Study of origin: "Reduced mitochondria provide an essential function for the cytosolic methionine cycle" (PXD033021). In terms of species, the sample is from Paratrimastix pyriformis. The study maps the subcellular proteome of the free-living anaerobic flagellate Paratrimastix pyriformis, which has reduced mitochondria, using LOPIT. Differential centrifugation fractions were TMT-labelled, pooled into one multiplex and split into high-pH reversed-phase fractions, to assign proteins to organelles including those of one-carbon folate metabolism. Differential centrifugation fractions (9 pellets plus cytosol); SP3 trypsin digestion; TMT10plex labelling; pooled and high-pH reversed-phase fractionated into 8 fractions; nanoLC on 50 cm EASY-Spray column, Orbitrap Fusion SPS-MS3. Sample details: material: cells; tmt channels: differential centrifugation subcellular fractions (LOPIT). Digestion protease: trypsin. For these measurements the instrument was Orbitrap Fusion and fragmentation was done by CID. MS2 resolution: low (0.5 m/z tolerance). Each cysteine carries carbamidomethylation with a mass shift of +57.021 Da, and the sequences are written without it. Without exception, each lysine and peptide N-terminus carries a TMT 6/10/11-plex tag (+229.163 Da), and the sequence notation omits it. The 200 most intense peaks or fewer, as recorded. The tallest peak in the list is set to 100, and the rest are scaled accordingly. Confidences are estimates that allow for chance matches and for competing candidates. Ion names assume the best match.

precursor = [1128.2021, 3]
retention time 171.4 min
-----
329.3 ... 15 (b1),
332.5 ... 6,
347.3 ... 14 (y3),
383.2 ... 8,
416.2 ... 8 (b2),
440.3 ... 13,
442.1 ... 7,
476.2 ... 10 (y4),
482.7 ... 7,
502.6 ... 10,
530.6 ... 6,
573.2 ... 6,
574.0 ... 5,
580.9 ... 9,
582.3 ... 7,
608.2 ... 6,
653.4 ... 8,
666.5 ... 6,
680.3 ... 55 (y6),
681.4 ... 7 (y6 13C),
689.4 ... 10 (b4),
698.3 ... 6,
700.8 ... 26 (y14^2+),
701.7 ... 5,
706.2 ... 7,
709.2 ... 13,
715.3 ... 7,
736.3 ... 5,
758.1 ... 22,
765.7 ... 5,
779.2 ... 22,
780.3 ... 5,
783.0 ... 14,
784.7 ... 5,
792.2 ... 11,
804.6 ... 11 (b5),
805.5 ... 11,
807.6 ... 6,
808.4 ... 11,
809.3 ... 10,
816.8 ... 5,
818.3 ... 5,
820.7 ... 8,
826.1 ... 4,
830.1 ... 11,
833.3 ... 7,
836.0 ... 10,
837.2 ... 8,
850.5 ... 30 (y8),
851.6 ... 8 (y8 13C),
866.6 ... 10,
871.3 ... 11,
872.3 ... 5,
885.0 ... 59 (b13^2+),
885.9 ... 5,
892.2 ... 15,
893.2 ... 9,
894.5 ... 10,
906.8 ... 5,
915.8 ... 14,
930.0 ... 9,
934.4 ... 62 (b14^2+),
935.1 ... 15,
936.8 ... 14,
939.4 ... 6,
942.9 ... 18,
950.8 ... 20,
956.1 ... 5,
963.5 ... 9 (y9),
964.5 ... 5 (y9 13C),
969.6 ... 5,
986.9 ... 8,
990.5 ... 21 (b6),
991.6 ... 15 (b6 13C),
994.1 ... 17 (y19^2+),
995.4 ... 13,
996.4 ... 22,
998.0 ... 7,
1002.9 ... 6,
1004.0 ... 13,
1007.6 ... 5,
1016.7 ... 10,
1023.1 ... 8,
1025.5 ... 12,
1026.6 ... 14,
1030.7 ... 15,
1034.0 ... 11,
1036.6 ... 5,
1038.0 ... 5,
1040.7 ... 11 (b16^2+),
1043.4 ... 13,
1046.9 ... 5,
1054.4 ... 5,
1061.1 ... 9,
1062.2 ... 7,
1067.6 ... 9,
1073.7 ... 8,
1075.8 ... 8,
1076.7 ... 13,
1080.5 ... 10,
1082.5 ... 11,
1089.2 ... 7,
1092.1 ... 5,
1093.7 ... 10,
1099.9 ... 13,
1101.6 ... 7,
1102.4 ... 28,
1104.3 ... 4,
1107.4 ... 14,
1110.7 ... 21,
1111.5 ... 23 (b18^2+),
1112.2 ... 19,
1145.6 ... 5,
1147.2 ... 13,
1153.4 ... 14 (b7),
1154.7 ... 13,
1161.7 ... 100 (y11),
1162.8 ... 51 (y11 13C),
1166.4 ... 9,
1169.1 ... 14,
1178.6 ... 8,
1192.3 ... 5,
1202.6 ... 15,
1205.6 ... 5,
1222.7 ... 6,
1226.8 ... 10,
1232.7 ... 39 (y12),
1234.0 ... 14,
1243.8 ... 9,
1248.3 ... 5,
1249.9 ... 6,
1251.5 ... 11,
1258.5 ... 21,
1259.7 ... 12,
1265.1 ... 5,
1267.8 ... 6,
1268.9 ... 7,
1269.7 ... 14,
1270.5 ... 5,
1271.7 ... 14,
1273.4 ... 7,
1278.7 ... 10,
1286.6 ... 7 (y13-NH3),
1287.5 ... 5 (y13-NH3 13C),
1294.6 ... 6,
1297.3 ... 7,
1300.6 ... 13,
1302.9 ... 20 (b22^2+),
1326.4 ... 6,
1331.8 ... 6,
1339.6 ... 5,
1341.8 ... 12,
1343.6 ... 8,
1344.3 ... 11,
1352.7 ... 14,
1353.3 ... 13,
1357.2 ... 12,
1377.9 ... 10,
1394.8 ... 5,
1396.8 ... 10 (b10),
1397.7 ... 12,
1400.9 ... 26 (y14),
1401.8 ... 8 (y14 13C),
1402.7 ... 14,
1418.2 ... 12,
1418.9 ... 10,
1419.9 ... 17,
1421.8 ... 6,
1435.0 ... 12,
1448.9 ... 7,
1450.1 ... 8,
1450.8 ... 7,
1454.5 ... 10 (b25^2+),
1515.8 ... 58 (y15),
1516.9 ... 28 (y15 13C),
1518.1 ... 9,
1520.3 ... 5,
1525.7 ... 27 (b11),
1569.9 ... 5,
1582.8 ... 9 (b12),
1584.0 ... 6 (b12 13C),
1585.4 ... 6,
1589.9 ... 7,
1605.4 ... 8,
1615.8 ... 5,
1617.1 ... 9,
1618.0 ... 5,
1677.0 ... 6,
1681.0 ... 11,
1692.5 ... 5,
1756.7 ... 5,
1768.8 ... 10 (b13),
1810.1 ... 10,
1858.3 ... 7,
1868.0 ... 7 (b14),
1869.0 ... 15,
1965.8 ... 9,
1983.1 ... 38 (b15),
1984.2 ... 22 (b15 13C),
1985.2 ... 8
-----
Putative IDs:
1) VSCIDWYDGAEGWVDPAAPTLAVGFEN[Deamidated]GR - 90%
Mods: deamidation on N27; Elemental formula: C149[13C]4H221N36[15N]O48S; Calculated mass: 3381.5815 Da; Explained intensity: 38%; Bond coverage: 21 of 28; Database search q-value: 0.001; Protein: Voltage-gated potassium channel subunit beta (PAPYR_4164, A0ABQ8UMT1); Location: 199-227; Taxon: Paratrimastix pyriformis; Neutral mass: 3381.584 Da; Order not fixed by the main ion series: C3-I4, D8-A10, P19-T20, G24-F25, N27-R29